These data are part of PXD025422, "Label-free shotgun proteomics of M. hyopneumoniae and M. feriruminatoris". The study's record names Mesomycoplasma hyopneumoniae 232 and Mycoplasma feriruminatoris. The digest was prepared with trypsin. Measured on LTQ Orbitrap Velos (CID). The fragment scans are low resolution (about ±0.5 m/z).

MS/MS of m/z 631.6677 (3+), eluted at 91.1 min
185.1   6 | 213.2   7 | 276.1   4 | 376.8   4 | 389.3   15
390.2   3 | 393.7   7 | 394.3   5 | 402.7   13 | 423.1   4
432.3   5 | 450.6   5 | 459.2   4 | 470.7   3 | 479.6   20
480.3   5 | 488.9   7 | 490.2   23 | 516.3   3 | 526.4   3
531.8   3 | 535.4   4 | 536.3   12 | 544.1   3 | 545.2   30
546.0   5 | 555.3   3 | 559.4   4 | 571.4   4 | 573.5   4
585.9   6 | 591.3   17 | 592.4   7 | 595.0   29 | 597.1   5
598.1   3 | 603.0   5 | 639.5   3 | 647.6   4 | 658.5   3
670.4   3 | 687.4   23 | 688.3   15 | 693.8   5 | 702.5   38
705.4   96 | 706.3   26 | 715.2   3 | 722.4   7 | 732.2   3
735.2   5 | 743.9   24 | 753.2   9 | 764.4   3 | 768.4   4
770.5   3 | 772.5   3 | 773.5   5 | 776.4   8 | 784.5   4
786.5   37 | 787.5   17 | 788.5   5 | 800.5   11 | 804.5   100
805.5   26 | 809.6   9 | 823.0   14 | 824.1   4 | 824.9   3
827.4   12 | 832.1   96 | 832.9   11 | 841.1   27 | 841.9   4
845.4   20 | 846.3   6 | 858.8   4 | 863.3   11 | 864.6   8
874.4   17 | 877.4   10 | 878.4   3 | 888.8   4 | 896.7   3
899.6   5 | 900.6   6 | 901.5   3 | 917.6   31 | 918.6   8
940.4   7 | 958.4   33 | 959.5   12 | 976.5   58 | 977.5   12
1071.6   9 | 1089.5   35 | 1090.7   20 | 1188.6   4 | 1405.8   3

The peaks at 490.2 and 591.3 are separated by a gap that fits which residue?
Spacing 101.1 -> threonine (T), residue mass 101.0.

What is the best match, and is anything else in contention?
#1 VLSDETMSLIVNTTIEK 0.99

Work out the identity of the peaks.
185.1: a2
213.2: b2
276.1: y2
389.3: y3
390.2: y3 isotope
402.7: y7++
432.3: b8++
459.2: y8++
479.6: b9-H2O++
488.9: b9++
490.2: y4
536.3: b10-H2O++
545.2: b10++
559.4: y10++
591.3: y5
592.4: y5 isotope
595.0: b11++
687.4: y6-H2O
702.5: b13++
705.4: y6
706.3: y6 isotope
743.9: b14-H2O++
753.2: b14++
776.4: b7
800.5: b15-H2O++
804.5: y7
805.5: y7 isotope
809.6: b15++
832.1: y15-H2O++
841.1: y15++
845.4: b8-H2O
846.3: b8-H2O isotope
863.3: b8
874.4: b16++
917.6: y8
918.6: y8 isotope
958.4: b9-H2O
959.5: b9-H2O isotope
976.5: b9
977.5: b9 isotope
1071.6: b10-H2O
1089.5: b10
1090.7: b10 isotope
1188.6: b11

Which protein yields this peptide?
Uncharacterized protein (mhp493, Q600G2, Mesomycoplasma hyopneumoniae), residues 1160 to 1176.

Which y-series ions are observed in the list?
y2, y3, y4, y5, y6, y7, y8, y10 and y15.